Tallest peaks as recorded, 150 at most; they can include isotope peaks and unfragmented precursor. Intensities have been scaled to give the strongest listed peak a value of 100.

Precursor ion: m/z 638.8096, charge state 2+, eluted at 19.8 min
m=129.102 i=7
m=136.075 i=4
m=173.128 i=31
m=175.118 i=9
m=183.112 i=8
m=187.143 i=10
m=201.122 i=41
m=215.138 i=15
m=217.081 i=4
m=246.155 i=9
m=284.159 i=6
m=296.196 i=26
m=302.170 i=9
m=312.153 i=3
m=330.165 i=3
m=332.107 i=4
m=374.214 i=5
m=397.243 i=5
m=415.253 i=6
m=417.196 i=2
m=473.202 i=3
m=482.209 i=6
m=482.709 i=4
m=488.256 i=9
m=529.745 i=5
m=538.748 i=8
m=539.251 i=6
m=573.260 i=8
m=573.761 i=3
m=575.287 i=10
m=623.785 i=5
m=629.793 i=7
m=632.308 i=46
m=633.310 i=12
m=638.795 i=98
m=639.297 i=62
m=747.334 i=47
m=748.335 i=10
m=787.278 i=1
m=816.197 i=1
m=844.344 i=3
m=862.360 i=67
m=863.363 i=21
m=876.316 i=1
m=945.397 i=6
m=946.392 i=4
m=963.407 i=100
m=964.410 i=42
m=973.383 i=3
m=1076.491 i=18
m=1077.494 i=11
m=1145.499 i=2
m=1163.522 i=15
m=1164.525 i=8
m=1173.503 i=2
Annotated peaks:
mz,ion
175.118,y1 +R
246.155,y2 +A
374.214,y3 +Q
488.256,y4 +N
575.287,y5 +S
632.308,y6 +G
747.334,y7 +D
862.360,y8 +D
963.407,y9 +T
482.209,y9^2+
1076.491,y10 +I
538.748,y10^2+
1163.522,y11 +S
201.122,b2 +IS
415.253,b4 +IT
844.344,y8-H2O
945.397,y9-H2O
473.202,y9-H2O^2+
529.745,y10-H2O^2+
573.260,y11-H2O^2+
183.112,b2-H2O
296.196,b3-H2O
397.243,b4-H2O
173.128,a2
187.143,internal-IT-CO
215.138,internal-IT
217.081,internal-TD
284.159,internal-SIT-H2O
302.170,internal-SIT
312.153,internal-ITD-H2O
330.165,internal-ITD
332.107,internal-TDD
417.196,internal-SITD
482.709,y9^2+ isotope
539.251,y10^2+ isotope
573.761,y11-H2O^2+ isotope
633.310,y6 isotope
748.335,y7 isotope
863.363,y8 isotope
946.392,y9-H2O isotope
964.410,y9 isotope
1077.494,y10 isotope
1164.525,y11 isotope
Assignment: ISITDDGSNQAR
Est. probability: 99%
Calculated monoisotopic mass: 1275.6055 Da
Precursor error: -0.7 ppm
Intensity explained: 77%
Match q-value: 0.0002
Protein match: Lipoprotein (MSMEG_3058, A0QWT6)
Protein positions: 145-156
Taxon: Mycolicibacterium smegmatis
Order not shown by the fragments: none

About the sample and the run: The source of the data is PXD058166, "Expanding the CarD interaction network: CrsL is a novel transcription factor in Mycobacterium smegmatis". This sample is of Mycolicibacterium smegmatis origin. Sample details: material: cells; genotype: CarD-FLAG; treatment: anhydrotetracycline induction; dose: 1 ng/mL anhydrotetracycline; time: stationary phase (24 h); medium: Middlebrook 7H9 with 0.2% glycerol and 0.05% Tween 80; extract: anti-FLAG immunoprecipitation eluate. enzyme=trypsin. Acquisition details: instrument Orbitrap Fusion Lumos, fragmentation HCD.